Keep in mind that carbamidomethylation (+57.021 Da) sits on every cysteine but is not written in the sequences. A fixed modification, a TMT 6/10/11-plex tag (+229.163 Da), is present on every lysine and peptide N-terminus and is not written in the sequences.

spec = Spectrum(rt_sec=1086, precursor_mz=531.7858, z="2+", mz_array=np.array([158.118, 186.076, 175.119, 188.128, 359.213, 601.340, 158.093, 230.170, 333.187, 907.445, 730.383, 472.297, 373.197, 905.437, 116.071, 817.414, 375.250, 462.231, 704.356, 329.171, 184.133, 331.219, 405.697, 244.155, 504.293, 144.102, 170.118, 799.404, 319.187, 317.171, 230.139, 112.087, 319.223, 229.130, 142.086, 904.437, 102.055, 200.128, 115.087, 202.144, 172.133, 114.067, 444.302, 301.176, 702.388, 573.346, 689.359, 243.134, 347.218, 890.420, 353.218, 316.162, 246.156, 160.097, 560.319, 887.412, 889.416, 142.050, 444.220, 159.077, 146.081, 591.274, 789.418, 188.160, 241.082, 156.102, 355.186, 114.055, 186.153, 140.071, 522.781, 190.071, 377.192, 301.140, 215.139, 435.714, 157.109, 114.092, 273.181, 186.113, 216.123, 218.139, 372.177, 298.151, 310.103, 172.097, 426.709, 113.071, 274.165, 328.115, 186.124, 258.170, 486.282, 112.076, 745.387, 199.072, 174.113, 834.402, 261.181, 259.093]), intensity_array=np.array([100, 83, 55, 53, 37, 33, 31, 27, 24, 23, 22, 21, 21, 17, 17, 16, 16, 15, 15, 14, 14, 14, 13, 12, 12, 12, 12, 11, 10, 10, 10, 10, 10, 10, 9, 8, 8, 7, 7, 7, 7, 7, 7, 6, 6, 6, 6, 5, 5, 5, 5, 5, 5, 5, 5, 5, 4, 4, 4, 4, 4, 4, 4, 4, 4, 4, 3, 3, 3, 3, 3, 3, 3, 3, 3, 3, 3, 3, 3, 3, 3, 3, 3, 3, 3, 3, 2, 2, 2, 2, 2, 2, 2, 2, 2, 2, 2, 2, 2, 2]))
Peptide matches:
* EIEESAR	almost certain, 99%
Molecular formula: C41[13C]4H76N11[15N]O17; Error: +1.4 ppm; Source protein: Titin (Ttn, A2ASS6); Order not fixed by the main ion series: none
Fragment ions: E immonium 102.055, R-NH3 immonium 112.087, y1-H2O 157.109, y1-NH3 158.093, y1 175.119, y2-NH3 229.130, whole tag 230.170, y2 246.156, y3-NH3 316.162, a1 331.219, y3 333.187, b1 359.213, internal IEE 372.177, y4-H2O 444.220, a2 444.302, y4 462.231, b2 472.297, parent-H2O++ 522.781, a3 573.346, y5 591.274, b3 601.340, a4 702.388, y6 704.356, b4 730.383, a5 789.418, b5-H2O 799.404, b5 817.414

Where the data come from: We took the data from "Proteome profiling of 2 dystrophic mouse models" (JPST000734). Sample origin: Mus musculus. Recorded for this sample: strain: C57BL/6 background; material: tibialis anterior muscle; health: mixed: healthy and Duchenne muscular dystrophy models; time: 80 weeks of age; multiplexed genotypes: wild type, mdx, mdx52 (3 mice each); fraction: IEF fraction 30. Digestion: trypsin. The mass spectrometer used was Q Exactive, with HCD as the fragmentation method.